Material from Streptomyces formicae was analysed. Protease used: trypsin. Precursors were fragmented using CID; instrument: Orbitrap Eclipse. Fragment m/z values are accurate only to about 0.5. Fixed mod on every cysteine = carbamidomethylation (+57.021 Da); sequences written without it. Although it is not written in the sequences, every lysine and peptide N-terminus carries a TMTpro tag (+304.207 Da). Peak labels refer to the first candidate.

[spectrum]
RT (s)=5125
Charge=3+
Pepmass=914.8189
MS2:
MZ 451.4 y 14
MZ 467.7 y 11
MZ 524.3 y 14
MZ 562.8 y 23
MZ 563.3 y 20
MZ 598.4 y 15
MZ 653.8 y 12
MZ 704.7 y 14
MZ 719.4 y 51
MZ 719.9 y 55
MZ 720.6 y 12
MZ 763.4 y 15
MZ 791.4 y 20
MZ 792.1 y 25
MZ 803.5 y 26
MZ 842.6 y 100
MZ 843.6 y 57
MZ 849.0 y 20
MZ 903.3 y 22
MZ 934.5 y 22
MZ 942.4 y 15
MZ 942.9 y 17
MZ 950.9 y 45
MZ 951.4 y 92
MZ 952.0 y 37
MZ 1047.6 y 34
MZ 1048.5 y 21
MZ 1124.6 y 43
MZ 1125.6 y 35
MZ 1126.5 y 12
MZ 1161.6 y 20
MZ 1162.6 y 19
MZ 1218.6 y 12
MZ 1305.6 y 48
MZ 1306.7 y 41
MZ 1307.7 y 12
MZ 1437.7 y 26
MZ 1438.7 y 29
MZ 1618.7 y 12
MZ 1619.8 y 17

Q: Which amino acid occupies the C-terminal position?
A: K (lysine).

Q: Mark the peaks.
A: 451.4 y1; 598.4 y2; 842.6 y4; 1124.6 y7; 562.8 y7++; 1437.7 y10; 719.4 y10++; 791.4 y12++; 803.5 b5; 934.5 b6; 1047.6 b7; 524.3 b7++; 1161.6 b8; 1218.6 b9; 1305.6 b10; 653.8 b10++; 1618.7 b13; 951.4 b16++; 942.4 b16-H2O++ or b16-NH3++; 843.6 y4 isotope; 1048.5 b7 isotope; 1125.6 y7 isotope; 1306.7 b10 isotope; 1438.7 y10 isotope

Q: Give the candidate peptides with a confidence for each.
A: DANVVMINGSPTDPNAPFFK [99%]

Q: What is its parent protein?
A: L-arabinose-binding periplasmic protein AraF (KY5_6183, A0A291QHL6), residues 166 to 185.

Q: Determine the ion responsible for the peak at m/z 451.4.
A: You are looking at y1 at m/z 451.4, which corresponds to the last residue (K), charge 1+.